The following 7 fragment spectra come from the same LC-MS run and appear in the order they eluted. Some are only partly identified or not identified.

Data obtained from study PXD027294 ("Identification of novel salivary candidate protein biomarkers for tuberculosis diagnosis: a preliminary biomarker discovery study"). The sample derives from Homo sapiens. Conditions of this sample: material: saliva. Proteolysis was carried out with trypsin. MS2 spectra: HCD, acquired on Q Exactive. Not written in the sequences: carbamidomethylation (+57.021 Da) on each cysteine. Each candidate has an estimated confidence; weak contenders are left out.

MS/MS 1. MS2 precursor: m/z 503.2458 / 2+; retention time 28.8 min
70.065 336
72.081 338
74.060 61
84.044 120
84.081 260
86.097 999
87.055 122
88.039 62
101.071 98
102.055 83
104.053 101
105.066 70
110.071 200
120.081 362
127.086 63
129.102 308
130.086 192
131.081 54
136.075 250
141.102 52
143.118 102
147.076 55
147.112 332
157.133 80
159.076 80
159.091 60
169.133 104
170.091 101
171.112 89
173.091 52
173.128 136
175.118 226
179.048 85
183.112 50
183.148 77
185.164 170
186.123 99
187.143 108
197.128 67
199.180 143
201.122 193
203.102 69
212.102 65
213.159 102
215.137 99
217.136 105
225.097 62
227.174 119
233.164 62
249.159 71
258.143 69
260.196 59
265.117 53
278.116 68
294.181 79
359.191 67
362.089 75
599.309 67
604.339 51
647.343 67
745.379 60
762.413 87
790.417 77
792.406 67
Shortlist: {"QDSAIENTK": "45%"}
Assignments: 86.10 -> immonium L/I, 147.11 -> y1, 129.10 -> y1-H2O, 84.08 -> immonium K-NH3, 130.09 -> y1-NH3, 87.06 -> immonium N, 84.04 -> immonium E-H2O, 101.07 -> a1, 762.41 -> y7, 102.06 -> immonium E, 88.04 -> immonium D, 74.06 -> immonium T, 745.38 -> y7-NH3, 604.34 -> y5

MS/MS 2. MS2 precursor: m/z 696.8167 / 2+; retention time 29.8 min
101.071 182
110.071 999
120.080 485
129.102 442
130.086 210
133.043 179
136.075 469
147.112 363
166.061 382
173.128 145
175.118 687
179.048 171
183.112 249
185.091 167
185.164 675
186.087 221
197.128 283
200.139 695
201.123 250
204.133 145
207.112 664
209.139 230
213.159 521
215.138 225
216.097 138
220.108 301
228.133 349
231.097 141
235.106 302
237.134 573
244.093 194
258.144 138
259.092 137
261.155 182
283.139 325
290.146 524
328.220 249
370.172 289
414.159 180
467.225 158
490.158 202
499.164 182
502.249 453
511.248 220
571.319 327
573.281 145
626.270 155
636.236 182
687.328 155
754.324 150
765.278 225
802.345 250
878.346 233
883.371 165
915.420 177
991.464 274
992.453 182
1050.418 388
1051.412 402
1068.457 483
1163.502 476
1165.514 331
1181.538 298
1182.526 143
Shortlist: none found

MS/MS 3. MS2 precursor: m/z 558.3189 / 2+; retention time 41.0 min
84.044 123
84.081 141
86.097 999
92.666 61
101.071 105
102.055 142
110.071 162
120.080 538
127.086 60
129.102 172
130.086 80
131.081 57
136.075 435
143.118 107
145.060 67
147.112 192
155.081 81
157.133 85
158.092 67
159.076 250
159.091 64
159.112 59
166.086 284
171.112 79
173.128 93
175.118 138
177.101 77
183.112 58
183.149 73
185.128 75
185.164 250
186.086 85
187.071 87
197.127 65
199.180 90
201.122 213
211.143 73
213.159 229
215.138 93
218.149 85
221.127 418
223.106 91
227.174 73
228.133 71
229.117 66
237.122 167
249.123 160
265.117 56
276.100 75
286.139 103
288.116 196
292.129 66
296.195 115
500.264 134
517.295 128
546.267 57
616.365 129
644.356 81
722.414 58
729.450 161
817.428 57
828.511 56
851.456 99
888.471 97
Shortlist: {"TLDGLPSTLAK": "85%"}
Explained intensity: 27%
Protein: Hydrocephalus-inducing protein homolog (HYDIN, Q4G0P3)
Stretches of unproven order: T1-L2, D3-G4, P6-L9
Assignments: 86.10 -> immonium L/I, 201.12 -> y2-NH3, 147.11 -> y1, 129.10 -> y1-H2O, 729.45 -> y7, 84.08 -> immonium K-NH3, 616.37 -> y6, 286.14 -> internal LDG, 215.14 -> b2, 218.15 -> y2, 130.09 -> y1-NH3, 197.13 -> b2-H2O

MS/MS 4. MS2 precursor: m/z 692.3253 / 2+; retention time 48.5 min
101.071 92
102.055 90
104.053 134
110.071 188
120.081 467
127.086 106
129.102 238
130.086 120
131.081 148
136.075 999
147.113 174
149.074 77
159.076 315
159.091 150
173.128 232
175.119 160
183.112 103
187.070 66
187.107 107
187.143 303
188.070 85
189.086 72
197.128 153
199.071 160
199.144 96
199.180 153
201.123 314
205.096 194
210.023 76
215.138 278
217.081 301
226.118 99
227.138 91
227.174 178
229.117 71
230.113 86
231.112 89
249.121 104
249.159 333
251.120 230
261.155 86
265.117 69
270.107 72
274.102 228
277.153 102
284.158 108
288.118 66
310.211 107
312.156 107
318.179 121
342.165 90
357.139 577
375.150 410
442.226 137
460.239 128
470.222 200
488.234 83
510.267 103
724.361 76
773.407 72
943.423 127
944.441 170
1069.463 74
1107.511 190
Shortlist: {"YIYGYVDATYR": "60%"}
Assignments: 136.08 -> immonium Y, 249.16 -> a2, 1107.51 -> y9, 944.44 -> y8, 175.12 -> y1, 510.27 -> y4, 277.15 -> b2, 724.36 -> y6

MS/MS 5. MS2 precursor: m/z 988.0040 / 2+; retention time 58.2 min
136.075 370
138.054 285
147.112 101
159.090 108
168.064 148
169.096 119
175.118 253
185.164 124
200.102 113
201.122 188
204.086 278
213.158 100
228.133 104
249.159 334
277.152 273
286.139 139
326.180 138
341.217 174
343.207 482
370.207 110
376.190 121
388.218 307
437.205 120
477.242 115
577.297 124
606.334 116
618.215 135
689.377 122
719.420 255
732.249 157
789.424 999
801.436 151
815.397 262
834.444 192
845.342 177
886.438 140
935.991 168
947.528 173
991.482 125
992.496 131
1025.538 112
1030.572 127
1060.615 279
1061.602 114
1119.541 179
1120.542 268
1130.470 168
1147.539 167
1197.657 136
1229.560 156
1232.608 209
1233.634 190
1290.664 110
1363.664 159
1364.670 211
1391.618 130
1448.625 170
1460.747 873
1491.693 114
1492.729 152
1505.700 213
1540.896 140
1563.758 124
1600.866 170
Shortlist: {"LVQAAQ(deam)MLQSDPYSVPAR": "95%"}
Explained intensity: 32%
Protein: Vinculin (VCL, P18206)
Stretches of unproven order: L1-V2, S10-D11, P12-V15, P16-A17
Assignments: 789.42 -> y7, 343.21 -> y3, 136.08 -> immonium Y, 175.12 -> y1, 1364.67 -> y12 13C, 1232.61 -> y11, 1119.54 -> y10, 341.22 -> b3, 1363.66 -> y12, 1492.73 -> y13, 886.44 -> y8-H2O, 326.18 -> y3-NH3, 991.48 -> y9, 185.16 -> a2, 1563.76 -> y14, 370.21 -> internal VQAA, 213.16 -> b2

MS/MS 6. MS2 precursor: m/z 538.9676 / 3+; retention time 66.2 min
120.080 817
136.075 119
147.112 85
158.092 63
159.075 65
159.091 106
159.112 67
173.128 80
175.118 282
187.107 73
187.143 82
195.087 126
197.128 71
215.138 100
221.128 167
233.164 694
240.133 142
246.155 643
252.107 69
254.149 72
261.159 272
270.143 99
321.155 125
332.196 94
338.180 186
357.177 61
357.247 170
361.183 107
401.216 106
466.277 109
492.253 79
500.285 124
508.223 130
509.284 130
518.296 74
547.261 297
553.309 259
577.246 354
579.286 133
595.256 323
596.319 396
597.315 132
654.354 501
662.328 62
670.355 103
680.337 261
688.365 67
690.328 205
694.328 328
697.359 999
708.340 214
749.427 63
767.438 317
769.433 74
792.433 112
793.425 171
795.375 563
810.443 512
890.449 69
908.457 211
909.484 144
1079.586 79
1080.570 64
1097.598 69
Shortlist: {"FLASVSTVLTSK(carb)YR": "90%"}
Explained intensity: 50%
Protein: Hemoglobin subunit alpha (HBA1, P69905)
Stretches of unproven order: F1-L2, S4-V5, S6-V8
Assignments: 697.36 -> y5, 120.08 -> immonium F, 233.16 -> a2, 810.44 -> y6, 596.32 -> y4, 175.12 -> y1, 261.16 -> b2, 680.34 -> y5-NH3, 338.18 -> y2, 793.43 -> y6-NH3, 579.29 -> y4-NH3, 509.28 -> y3, 321.16 -> y2-NH3, 500.29 -> b5-H2O, 136.08 -> immonium Y, 792.43 -> y6-H2O, 401.22 -> b4-H2O, 215.14 -> internal LT, 332.20 -> b3, 187.14 -> internal LT-CO, 492.25 -> y3-NH3, 1079.59 -> y9-H2O, 518.30 -> b5, 187.11 -> internal SV, 197.13 -> internal LT-H2O, 1097.60 -> y9, 688.37 -> b7-H2O, 159.11 -> internal SV-CO, 159.08 -> internal AS, 1080.57 -> y9-NH3, 158.09 -> y1-NH3

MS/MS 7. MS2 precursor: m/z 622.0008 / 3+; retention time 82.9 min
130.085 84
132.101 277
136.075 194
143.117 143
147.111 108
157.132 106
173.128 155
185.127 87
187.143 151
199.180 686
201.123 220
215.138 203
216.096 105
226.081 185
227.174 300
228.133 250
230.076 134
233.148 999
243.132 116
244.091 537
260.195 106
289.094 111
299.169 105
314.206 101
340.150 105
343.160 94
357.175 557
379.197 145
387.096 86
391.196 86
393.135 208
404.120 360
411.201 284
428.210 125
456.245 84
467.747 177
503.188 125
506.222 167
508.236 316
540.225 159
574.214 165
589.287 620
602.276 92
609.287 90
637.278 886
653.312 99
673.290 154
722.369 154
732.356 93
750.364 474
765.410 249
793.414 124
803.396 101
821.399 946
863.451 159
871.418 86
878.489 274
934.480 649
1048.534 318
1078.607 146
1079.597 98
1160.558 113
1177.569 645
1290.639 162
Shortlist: {"AVCQDVLSLLDNYLIK": "90%"}
Explained intensity: 10%
Protein: 14-3-3 protein gamma (YWHAG, P61981)
Stretches of unproven order: A1-V6, S8-L9, D11-Y13
Assignments: 878.49 -> y7, 765.41 -> y6, 136.08 -> immonium Y, 673.29 -> b6, 187.14 -> y3^2, 1078.61 -> y9, 143.12 -> a2, 147.11 -> y1, 260.20 -> y2, 130.09 -> y1-NH3